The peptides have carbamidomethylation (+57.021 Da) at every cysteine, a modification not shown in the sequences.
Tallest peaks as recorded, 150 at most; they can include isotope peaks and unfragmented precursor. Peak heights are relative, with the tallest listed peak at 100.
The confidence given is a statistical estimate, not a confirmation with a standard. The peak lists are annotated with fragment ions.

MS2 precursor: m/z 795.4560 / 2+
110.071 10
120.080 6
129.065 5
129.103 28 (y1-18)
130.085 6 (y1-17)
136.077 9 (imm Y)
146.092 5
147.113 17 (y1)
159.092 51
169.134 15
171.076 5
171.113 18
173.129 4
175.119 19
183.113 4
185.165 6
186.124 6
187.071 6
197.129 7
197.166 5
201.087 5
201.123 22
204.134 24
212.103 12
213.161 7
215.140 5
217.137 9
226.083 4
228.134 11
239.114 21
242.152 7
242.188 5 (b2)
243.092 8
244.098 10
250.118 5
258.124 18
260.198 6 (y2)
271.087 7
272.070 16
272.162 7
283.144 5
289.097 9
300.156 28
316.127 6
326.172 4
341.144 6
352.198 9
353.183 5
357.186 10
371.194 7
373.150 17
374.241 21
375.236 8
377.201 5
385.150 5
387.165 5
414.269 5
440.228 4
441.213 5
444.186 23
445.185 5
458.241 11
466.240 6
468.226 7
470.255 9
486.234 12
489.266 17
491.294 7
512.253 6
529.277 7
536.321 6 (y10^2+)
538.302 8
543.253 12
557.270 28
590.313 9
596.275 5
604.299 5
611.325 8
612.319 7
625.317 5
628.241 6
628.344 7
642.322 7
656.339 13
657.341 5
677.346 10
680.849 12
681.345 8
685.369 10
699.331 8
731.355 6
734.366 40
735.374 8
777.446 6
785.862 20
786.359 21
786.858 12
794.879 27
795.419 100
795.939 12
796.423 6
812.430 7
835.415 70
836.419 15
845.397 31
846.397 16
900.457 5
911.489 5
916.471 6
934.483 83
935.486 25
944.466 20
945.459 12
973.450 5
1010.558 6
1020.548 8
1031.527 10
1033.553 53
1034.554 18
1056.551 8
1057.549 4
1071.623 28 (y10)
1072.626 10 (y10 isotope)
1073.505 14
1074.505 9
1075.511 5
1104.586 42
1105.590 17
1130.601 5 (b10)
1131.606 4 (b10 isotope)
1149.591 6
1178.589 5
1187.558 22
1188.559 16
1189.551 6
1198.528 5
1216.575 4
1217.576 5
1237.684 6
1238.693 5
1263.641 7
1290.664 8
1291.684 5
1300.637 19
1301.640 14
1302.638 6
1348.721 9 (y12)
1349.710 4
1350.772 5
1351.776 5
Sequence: KINYPMLQAAVTLK (fairly confident, 90%)
Elemental formula: C73H124N18O19S; Theoretical neutral mass: 1588.9011 Da; From protein: Epoxide hydrolase 2 (EPHX2, F6QS88); Species: Bos taurus; Neutral mass: 1588.897 Da
Probable second peptide in the scan: LGEWAVVTGSTDGIGK/2 at m/z 795.41, with b2 171.113, y2 204.134, b3 300.156, y4 374.241, b4 486.234, y5 489.266, b5 557.270, y6 590.313, b6 656.339, y7 677.346, y8 734.366, y9 835.415, y10 934.483, y11 1033.553, y12 1104.586, y13 1290.664

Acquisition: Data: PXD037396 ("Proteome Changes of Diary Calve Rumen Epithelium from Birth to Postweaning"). Biological source: Bos taurus. Experimental condition: strain: Holstein; material: rumen epithelium. Enzyme used for proteolysis: trypsin. Note that the data were acquired on Q Exactive HF with HCD fragmentation.